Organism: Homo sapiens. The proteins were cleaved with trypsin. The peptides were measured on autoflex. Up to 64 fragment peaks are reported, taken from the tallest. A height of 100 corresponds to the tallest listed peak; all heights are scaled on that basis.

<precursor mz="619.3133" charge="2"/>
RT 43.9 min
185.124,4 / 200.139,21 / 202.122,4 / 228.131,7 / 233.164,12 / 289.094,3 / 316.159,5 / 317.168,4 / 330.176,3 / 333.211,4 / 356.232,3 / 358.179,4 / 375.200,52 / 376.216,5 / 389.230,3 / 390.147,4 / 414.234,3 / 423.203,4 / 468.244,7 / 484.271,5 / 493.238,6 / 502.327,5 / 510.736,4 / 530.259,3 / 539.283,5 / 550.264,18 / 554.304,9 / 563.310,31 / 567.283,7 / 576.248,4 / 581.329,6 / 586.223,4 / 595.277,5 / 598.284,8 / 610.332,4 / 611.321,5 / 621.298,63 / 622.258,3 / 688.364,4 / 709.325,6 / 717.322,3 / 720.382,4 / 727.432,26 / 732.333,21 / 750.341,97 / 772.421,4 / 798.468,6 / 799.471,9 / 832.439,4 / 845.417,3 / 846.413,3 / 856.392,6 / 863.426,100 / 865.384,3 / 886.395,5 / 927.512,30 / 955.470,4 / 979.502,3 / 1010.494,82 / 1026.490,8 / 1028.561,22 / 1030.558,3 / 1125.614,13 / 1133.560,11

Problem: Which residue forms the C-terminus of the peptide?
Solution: The residue is lysine (K).

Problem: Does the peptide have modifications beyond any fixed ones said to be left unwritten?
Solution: The answer is yes: carbamidomethylation on C8.

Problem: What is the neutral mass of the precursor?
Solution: By the relation M = (m/z − 1.00728) × 2, M is 1236.612 Da.

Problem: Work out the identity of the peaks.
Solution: 333.21 y3 +SVK; 493.24 y4 +C(+57.02); 550.26 y5 +G; 621.30 y6 +A; 750.34 y7 +E; 863.43 y8 +I; 1010.49 y9 +F; 228.13 b2 +NL; 375.20 b3 +F; 688.36 b6 +IEA; 732.33 y7-18; 845.42 y8-18; 358.18 b3-17; 200.14 a2; 289.09 int AGC(+57.02); 846.41 y8-18 13C

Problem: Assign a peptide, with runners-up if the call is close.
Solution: NLFIEAGC(+57.02)SVK
How sure: 0.99

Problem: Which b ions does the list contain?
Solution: b2, b3 and b6.